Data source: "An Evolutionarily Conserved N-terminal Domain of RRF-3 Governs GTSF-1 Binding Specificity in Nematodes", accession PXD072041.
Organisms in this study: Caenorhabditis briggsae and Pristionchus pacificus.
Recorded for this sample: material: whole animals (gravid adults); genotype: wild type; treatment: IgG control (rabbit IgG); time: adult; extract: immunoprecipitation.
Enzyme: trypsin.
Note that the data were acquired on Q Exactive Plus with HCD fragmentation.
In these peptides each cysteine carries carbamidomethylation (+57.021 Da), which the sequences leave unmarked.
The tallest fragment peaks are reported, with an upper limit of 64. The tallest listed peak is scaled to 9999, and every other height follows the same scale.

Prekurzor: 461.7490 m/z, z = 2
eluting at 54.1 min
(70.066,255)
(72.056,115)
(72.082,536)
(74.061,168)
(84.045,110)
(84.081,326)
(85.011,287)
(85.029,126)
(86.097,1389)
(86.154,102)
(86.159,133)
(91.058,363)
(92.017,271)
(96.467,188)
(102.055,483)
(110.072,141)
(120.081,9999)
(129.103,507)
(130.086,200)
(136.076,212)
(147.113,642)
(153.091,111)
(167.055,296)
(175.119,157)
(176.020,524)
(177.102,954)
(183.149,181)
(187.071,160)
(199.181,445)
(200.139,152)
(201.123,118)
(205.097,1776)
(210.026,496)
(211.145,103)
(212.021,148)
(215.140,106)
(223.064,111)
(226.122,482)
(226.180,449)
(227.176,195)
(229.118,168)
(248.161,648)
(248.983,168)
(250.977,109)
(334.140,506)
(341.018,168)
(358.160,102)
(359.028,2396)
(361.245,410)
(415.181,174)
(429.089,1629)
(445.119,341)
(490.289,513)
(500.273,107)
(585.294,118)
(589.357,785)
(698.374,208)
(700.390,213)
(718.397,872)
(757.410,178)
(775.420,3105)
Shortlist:
1. FGEVELTK | almost certain
Modifications: none
Calculated mass: 921.4807 Da
Cleavages seen: 7 of 7
Protein: RNA binding protein (WBGene00281654, A0A2A6BIL2)
Species: Pristionchus pacificus
Assignments:
mz,ion
147.113,y1
248.161,y2
361.245,y3
490.289,y4
589.357,y5
718.397,y6
775.420,y7
205.097,b2
334.140,b3
129.103,y1-H2O
130.086,y1-NH3
700.390,y6-H2O
757.410,y7-H2O
177.102,a2
187.071,int GE
201.123,int EV-CO
215.140,int LT
229.118,int EV
358.160,int EVE
415.181,int GEVE
72.082,immonium V
74.061,immonium T
84.045,immonium E-H2O
84.081,immonium K-NH3
86.097,immonium L/I
102.055,immonium E
120.081,immonium F